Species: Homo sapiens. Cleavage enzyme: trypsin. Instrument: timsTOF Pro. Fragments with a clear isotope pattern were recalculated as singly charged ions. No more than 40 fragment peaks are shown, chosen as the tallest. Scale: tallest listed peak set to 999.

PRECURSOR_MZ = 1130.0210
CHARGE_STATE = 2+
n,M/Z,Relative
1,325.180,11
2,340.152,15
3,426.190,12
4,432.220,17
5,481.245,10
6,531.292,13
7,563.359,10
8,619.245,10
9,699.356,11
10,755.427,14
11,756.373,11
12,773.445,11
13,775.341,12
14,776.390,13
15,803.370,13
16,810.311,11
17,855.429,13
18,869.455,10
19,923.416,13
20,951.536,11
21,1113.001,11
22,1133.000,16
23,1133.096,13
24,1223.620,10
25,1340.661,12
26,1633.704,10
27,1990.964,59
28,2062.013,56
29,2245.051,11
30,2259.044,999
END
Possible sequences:
#1 (pyro)-QAPPHIELSNSSPDPMAEAER: 0.60
Labelled peaks:
  756.373 b7
  803.370 y7
  869.455 b8
  2259.044 precursor